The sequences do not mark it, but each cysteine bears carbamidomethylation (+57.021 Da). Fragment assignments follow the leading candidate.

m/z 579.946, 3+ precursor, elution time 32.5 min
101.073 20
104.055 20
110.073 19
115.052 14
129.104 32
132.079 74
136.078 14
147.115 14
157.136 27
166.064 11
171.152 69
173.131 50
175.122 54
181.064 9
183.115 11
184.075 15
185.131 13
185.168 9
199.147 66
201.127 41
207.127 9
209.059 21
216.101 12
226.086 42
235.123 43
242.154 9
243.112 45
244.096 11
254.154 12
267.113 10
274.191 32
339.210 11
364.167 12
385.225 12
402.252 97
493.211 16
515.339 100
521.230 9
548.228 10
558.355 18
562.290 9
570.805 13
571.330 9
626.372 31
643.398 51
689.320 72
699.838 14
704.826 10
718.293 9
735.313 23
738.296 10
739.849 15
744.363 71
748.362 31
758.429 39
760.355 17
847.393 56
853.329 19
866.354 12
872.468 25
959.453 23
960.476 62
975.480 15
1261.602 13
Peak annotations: {"175.122": "y_1 +R", "274.191": "y_2 +V", "402.252": "y_3 +Q", "515.339": "y_4 +L", "643.398": "y_5 +Q", "758.429": "y_6 +D", "872.468": "y_7 +N", "1261.602": "y_10 +EEM", "699.838": "y_11++ +H", "748.362": "y_12++ +P", "243.112": "b_2 +NQ", "735.313": "b_6", "866.354": "b_7 +M", "385.225": "y_3-NH3", "626.372": "y_5-NH3", "739.849": "y_12-NH3++", "226.086": "b_2-NH3", "718.293": "b_6-NH3", "364.167": "int(PHE)", "493.211": "int(PHEE)", "738.296": "int(PHEEMN)", "101.073": "Q immonium", "104.055": "M immonium", "110.073": "H immonium"}
Possible identities:
1. NQPHEEMNDQLQVR (99%)
Mods: none
Backbone bonds with an ion: 11 of 13
From protein: Lysine--tRNA ligase (lysS, A0A291BXU3)
Species: Brochothrix thermosphacta
Measured neutral mass: 1736.816 Da

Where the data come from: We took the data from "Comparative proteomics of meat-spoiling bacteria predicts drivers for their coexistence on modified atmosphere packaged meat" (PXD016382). Conditions of this sample: material: bacterial cells; medium: meat simulation medium; time: exponential growth phase. Digested with trypsin. The mass spectrometer used was Q Exactive HF-X, with HCD as the fragmentation method.